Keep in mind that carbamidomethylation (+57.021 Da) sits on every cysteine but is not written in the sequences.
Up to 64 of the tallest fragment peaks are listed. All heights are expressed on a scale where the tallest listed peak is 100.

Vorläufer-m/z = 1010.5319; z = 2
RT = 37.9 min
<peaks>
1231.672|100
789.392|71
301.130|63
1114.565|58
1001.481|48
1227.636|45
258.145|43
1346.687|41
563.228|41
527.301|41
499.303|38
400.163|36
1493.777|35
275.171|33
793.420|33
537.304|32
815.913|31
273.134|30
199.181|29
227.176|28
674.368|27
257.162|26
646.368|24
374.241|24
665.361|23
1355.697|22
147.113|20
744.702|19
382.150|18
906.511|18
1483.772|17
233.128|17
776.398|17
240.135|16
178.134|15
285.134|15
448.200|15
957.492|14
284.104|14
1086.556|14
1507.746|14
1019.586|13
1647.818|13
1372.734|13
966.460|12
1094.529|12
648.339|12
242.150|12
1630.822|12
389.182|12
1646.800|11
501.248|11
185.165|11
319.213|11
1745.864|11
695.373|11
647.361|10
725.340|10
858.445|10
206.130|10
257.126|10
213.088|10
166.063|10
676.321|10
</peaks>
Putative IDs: {"LIYHFDPDIIQQYVQK": "99%"}
Modified residues: none; Formula: C96H142N22O26; Mass error: +1.3 ppm; Explained intensity: 82%; Cleavages seen: 13 of 15; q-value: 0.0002; Observed mass: 2019.049 Da; Residues the ladder does not order: P7-D8
Matched peaks:
<peaks>
1231.672|100 "y10"
789.392|71 "b6"
301.130|63 "internal YH"
1114.565|58 "b9"
1001.481|48 "b8"
1227.636|45 "b10"
258.145|43 "y2-NH3"
1346.687|41 "y11"
563.228|41 "internal YHFD"
527.301|41 "b4"
499.303|38 "a4"
400.163|36 "internal HFD"
1493.777|35 "y12"
275.171|33 "y2"
793.420|33 "y6"
537.304|32 "y4"
815.913|31 "y13^2"
273.134|30 "internal YH-CO"
199.181|29 "a2"
227.176|28 "b2"
674.368|27 "b5"
257.162|26 "y2-H2O"
646.368|24 "a5"
374.241|24 "y3"
665.361|23 "y5"
1355.697|22 "b11"
147.113|20 "y1"
744.702|19 "unassigned"
382.150|18 "unassigned"
906.511|18 "y7"
1483.772|17 "b12"
233.128|17 "unassigned"
776.398|17 "y6-NH3"
240.135|16 "unassigned"
178.134|15 "unassigned"
285.134|15 "internal HF"
448.200|15 "internal YHF"
957.492|14 "unassigned"
284.104|14 "unassigned"
1086.556|14 "a9"
1507.746|14 "unassigned"
1019.586|13 "y8"
1647.818|13 "unassigned"
1372.734|13 "unassigned"
966.460|12 "unassigned"
1094.529|12 "unassigned"
648.339|12 "y5-NH3"
242.150|12 "internal IQ"
1630.822|12 "y13"
389.182|12 "unassigned"
1646.800|11 "b13"
501.248|11 "b8^2"
185.165|11 "unassigned"
319.213|11 "unassigned"
1745.864|11 "b14"
695.373|11 "internal PDIIQQ"
647.361|10 "unassigned"
725.340|10 "unassigned"
858.445|10 "unassigned"
206.130|10 "unassigned"
257.126|10 "internal QQ"
213.088|10 "internal DP"
166.063|10 "unassigned"
676.321|10 "unassigned"
</peaks>

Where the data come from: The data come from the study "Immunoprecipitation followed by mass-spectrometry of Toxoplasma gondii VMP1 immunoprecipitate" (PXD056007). In terms of species, the sample is from Toxoplasma gondii RH. Recorded for this sample: strain: RH TIR1; material: tachyzoites grown in human foreskin fibroblasts; genotype: parental (RHTIR1); treatment: no auxin (IAA); time: 48 h post-infection; extract: anti-HA immunoprecipitate. Proteolysis was carried out with trypsin. Acquisition details: instrument Q Exactive HF, fragmentation HCD.